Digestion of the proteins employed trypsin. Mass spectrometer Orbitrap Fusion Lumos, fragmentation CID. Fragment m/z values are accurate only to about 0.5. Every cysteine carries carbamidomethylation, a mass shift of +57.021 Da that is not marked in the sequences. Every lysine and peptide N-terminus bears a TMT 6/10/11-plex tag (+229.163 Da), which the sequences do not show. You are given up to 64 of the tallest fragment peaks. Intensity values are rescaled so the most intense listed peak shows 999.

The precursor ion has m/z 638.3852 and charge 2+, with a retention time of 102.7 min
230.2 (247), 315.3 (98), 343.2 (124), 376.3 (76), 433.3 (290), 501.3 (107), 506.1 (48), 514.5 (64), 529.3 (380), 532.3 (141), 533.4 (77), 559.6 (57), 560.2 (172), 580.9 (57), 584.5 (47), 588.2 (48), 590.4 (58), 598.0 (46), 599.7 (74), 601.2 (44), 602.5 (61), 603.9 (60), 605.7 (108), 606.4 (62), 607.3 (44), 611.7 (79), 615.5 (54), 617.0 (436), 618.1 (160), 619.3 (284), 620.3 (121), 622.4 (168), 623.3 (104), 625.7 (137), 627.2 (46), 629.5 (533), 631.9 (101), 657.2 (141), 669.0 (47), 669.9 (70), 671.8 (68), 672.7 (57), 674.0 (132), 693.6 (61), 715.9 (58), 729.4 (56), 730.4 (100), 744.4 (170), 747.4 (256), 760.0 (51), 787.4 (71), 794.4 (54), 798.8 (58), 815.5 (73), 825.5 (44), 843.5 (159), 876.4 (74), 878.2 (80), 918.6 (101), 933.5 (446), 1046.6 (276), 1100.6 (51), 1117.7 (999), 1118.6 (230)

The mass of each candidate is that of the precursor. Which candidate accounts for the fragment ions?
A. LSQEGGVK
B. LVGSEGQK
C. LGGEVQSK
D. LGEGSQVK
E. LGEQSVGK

E, i.e. LGEQSVGK. Matching b and y ions: 5 for A, 4 for B, 4 for C, 6 for D and 12 for E.

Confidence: 0.99
Annotated peaks:
ion	m/z
a1	315.3
b1	343.2
y1	376.3
y2	433.3
a3	501.3
b3	529.3
y3	532.3
y4	619.3
y4 M+1	620.3
precursor-H2O++	629.5
b4	657.2
y5-H2O	729.4
y5-NH3	730.4
b5	744.4
y5	747.4
a6	815.5
b6-H2O	825.5
b6	843.5
y6	876.4
y7	933.5